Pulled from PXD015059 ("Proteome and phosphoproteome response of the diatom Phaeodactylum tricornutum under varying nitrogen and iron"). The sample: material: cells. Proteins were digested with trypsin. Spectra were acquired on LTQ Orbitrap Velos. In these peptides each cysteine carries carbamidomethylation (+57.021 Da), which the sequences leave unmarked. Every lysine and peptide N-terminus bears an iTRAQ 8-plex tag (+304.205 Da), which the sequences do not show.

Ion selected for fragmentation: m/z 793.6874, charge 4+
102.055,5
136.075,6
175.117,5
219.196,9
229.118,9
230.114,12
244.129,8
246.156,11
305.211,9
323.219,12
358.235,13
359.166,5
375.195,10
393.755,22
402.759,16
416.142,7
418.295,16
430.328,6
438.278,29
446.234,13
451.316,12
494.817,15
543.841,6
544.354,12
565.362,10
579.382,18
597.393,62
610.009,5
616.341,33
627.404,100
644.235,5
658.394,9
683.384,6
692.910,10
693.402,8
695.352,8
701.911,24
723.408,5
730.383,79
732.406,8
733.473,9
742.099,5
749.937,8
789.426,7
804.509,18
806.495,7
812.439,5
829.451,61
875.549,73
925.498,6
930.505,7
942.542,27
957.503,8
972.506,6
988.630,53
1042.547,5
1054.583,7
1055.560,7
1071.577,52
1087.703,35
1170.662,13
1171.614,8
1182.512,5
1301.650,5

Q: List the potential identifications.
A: LLTTAALVNNSLANDDAVEIVNGLAEAR - 99%

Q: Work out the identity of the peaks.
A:
| m/z | ion |
|---|---|
| 102.055 | imm(E) |
| 175.117 | y1 |
| 229.118 | internal VE |
| 244.129 | internal TAA |
| 246.156 | y2 |
| 305.211 | cleaved tag |
| 375.195 | y3 |
| 416.142 | internal ANDD |
| 418.295 | b1 |
| 446.234 | y4 |
| 616.341 | y6 |
| 730.383 | y7 |
| 733.473 | b4 |
| 789.426 | prec-17^4 |
| 804.509 | b5 |
| 829.451 | y8 |
| 875.549 | b6 |
| 925.498 | y9-17 |
| 942.542 | y9 |
| 988.630 | b7 |
| 1071.577 | y10 |
| 1087.703 | b8 |

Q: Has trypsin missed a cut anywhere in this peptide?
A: The peptide contains none.

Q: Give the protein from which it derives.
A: Kelch repeat protein (PHATRDRAFT_49881, B7GC67), residues 205 to 232.